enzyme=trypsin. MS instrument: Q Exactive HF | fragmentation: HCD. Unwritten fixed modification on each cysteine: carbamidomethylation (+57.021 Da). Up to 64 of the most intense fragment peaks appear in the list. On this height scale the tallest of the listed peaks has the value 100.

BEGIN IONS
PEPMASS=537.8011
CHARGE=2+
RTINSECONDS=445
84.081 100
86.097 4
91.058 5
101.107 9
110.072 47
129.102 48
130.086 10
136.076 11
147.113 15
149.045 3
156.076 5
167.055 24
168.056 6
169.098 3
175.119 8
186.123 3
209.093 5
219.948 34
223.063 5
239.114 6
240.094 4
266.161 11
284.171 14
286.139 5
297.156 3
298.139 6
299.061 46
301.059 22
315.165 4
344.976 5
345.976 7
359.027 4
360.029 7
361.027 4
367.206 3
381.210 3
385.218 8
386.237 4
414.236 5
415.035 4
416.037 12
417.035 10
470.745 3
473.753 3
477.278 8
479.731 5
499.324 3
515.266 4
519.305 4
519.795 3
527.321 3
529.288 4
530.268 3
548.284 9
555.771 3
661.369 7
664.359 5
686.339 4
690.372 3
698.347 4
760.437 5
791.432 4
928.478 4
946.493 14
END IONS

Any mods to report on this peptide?
No, none.

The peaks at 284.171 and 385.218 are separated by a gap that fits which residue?
Here the gap is 101.047, a match for threonine (T) with its residue mass of 101.048.

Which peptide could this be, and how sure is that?
KGEVIYTHK
How sure: very strong
Other candidates: none close

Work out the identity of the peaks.
84.081 K-NH3 immonium, 86.097 L/I immonium, 101.107 a1, 110.072 H immonium, 129.102 y1-H2O, 130.086 y1-NH3, 136.076 Y immonium, 147.113 y1, 169.098 b2-NH3, 186.123 b2, 266.161 y2-H2O, 284.171 y2, 286.139 internal GEV, 297.156 b3-H2O, 298.139 b3-NH3, 315.165 b3, 367.206 y3-H2O, 385.218 y3, 386.237 a4, 414.236 b4, 473.753 y8++, 499.324 a5, 527.321 b5, 529.288 parent-NH3++, 530.268 y4-H2O, 548.284 y4, 661.369 y5, 690.372 b6, 760.437 y6, 791.432 b7, 928.478 b8, 946.493 y8

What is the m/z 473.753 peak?
m/z 473.753, ion y8++, the last 8 residues (GEVIYTHK), charge 2+.

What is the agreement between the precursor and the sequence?
m/z calculated: 537.8007. Resulting error: +0.7 ppm.